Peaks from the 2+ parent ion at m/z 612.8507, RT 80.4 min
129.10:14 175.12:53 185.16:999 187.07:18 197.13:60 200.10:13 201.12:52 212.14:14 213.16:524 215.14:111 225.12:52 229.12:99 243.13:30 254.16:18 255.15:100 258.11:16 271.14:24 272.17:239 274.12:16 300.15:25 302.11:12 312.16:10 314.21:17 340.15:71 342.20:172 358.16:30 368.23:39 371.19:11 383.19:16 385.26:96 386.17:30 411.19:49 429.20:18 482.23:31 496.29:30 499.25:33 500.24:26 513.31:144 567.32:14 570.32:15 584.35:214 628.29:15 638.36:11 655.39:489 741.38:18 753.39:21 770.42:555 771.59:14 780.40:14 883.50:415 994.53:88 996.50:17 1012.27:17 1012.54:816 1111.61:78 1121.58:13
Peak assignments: 175.12 -> y1 +R, 272.17 -> y2 +P, 385.26 -> y3 +L, 513.31 -> y4 +Q, 584.35 -> y5 +A, 655.39 -> y6 +A, 770.42 -> y7 +D, 883.50 -> y8 +L, 1012.54 -> y9 +E, 1111.61 -> y10 +V, 213.16 -> b2 +LV, 342.20 -> b3 +E, 570.32 -> b5 +LD, 254.16 -> y2-H2O, 255.15 -> y2-NH3, 368.23 -> y3-NH3, 496.29 -> y4-NH3, 567.32 -> y5-NH3, 638.36 -> y6-NH3, 753.39 -> y7-NH3, 994.53 -> y9-H2O, 185.16 -> a2, 314.21 -> a3, 187.07 -> int(DA), 200.10 -> int(AQ), 201.12 -> int(VE-CO), 215.14 -> int(EL-CO), 225.12 -> int(EL-H2O), 229.12 -> int(VE), 243.13 -> int(EL), 258.11 -> int(DAA), 271.14 -> int(AAQ), 300.15 -> int(LDA), 340.15 -> int(ELD-H2O), 358.16 -> int(ELD), 371.19 -> int(LDAA), 386.17 -> int(DAAQ), 429.20 -> int(ELDA)
Rank 1: LVELDAAQLPR (confidence 0.99)
PTMs: none
Molecular formula: C54H93N15O17
Error: -0.4 ppm
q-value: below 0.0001
Order not fixed by the main ion series: none

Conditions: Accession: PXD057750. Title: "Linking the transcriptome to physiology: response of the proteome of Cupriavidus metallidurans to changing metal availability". Taxonomy: Cupriavidus metallidurans CH34. The sample: medium: Tris-buffered mineral salt medium with sodium gluconate. The protein sample was treated with trypsin for digestion. Fragmentation by HCD; spectra measured on Orbitrap Exploris 480.